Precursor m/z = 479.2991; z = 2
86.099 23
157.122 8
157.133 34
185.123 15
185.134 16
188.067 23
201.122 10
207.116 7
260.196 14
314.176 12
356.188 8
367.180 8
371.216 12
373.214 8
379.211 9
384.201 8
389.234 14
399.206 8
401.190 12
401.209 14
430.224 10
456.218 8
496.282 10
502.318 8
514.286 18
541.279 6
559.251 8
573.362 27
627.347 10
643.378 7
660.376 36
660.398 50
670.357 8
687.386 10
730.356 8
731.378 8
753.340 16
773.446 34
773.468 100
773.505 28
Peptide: ALLSALELK (near certain, 99%)
PTMs: none
Molecular formula: C44H80N10O13
Precursor error: -7.3 ppm
Backbone bonds with an ion: 6 of 8
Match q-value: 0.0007
Protein's organism: Homo sapiens
Peaks accounted for:
86.099 23 immonium L/I
157.122 8 unassigned
157.133 34 a2
185.123 15 unassigned
185.134 16 unassigned
188.067 23 unassigned
201.122 10 internal LS
207.116 7 unassigned
260.196 14 y2
314.176 12 unassigned
356.188 8 unassigned
367.180 8 unassigned
371.216 12 unassigned
373.214 8 unassigned
379.211 9 unassigned
384.201 8 unassigned
389.234 14 y3
399.206 8 unassigned
401.190 12 unassigned
401.209 14 unassigned
430.224 10 unassigned
456.218 8 unassigned
496.282 10 unassigned
502.318 8 y4
514.286 18 unassigned
541.279 6 unassigned
559.251 8 unassigned
573.362 27 y5
627.347 10 unassigned
643.378 7 y6-17
660.376 36 unassigned
660.398 50 y6
670.357 8 unassigned
687.386 10 unassigned
730.356 8 unassigned
731.378 8 unassigned
753.340 16 unassigned
773.446 34 unassigned
773.468 100 y7
773.505 28 unassigned

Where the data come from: Source species: Homo sapiens. Tryptic digest of 4 µg cell lysate injected directly onto a 2 m, 100 µm i.d. monolithic silica C18 capillary column; 8 h gradient at 500 nL/min; TripleTOF 5600. Recorded for this sample: strain: 201B7 induced pluripotent stem cell line (passage 32); material: cell lysate tryptic digest. Protein cleavage by trypsin. Mass spectrometer: TripleTOF 5600.